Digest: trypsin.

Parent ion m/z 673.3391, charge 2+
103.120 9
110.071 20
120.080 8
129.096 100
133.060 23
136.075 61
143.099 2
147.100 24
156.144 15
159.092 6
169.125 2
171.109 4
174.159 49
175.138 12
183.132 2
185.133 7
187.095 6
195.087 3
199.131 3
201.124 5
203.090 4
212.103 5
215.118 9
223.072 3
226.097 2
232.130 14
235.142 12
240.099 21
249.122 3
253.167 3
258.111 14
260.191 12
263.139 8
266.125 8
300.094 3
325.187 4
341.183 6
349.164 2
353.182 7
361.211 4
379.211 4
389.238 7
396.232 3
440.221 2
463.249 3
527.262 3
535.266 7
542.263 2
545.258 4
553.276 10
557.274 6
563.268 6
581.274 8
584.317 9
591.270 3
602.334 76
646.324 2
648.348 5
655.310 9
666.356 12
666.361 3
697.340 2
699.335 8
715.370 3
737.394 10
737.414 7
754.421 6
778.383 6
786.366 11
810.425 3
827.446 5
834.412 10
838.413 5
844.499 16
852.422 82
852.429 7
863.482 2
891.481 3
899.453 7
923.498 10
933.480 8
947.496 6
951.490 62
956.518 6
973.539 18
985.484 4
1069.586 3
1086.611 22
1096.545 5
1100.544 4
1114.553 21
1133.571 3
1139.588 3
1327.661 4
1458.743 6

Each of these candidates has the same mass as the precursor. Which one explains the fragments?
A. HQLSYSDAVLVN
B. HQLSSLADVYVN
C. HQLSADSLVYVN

Candidate B: HQLSSLADVYVN.

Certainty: very strong
Peak assignments:
133.060	y1
232.130	y2
266.125	b2
379.211	b3
553.276	b5
666.356	b6
737.394	b7
852.422	b8
951.490	b9
1114.553	b10
535.266	b5-H2O
648.348	b6-H2O
834.412	b8-H2O
933.480	b9-H2O
1096.545	b10-H2O
923.498	a9
110.071	H immonium
136.075	Y immonium